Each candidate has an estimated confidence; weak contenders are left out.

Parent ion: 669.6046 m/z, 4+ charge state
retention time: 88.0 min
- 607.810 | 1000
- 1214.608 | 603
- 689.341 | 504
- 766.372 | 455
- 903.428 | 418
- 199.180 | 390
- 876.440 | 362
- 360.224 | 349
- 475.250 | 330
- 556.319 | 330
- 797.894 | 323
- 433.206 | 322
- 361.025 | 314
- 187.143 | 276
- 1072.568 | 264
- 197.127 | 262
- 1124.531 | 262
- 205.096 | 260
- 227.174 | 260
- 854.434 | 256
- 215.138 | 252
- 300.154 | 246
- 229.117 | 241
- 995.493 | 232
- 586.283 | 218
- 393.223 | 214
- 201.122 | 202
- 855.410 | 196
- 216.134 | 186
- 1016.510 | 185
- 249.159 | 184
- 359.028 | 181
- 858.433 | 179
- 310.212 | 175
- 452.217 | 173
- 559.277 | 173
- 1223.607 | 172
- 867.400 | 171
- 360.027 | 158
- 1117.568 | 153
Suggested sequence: FGIDISKDPVLIYPTLHYQN(+0.98)GGVK
Chance of being right: 98%
Precursor error: -4.2 ppm; From protein: Succinate dehydrogenase/fumarate reductase, flavoprotein subunit (sdhA or nadB, A0A0K2G833); Species: Nitrospira moscoviensis; Observed mass: 2674.389 Da
Fragment assignments: 360.22 y4 | 475.25 y5 | 766.37 y7 | 903.43 y8 | 452.22 y8(2+) | 1016.51 y9 | 1117.57 y10 | 559.28 y10(2+) | 1214.61 y11 | 607.81 y11(2+) | 689.34 y12(2+) | 205.10 b2 | 433.21 b4 | 876.44 b8 | 1072.57 b10 | 586.28 y6-NH3 | 858.43 b8-H2O | 187.14 int. TL-CO | 197.13 int. PV | 199.18 int. LI-CO | 201.12 int. IS | 215.14 int. TL | 216.13 int. SK | 227.17 int. LI | 229.12 int. ID | 310.21 int. PVL

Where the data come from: Biological source: Nitrospira moscoviensis. The sample: run type: fraction series; strain: M-1; genome: NZ_CP011801.1; material: cells; medium: NOB mineral salts medium with nitrite; setting: membrane bioreactor, steady state; extract: soluble protein fraction, high pH reversed-phase fractionated; fraction: high pH fraction 6. Protease for the digest: trypsin. MS instrument: Q Exactive.